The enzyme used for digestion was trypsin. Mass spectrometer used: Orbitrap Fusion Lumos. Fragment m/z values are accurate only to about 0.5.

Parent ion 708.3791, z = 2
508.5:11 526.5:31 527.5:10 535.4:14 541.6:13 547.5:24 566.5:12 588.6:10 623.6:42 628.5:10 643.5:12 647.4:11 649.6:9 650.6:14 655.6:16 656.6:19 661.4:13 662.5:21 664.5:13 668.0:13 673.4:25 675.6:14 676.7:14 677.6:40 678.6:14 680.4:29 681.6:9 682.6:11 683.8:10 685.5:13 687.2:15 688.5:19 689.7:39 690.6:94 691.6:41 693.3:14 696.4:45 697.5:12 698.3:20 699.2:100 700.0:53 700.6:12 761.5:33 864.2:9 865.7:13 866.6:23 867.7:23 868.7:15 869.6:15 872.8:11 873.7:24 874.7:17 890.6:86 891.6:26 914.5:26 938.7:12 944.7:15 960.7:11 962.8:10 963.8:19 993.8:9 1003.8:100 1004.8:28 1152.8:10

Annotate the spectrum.
  547.5 y5
  662.5 y6 +D
  761.5 y7 +V
  890.6 y8 +E
  1003.8 y9 +L
  566.5 y10(2+) +K
  623.6 y11(2+) +N
  526.5 b5
  655.6 b6 +E
  869.6 b8 +VD
  508.5 b5-H2O
  699.2 precursor-H2O(2+)
  527.5 b5 iso1
  891.6 y8 iso1
  1004.8 y9 iso1

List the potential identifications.
GINKLEVDEAATR
Confidence: firm, 99%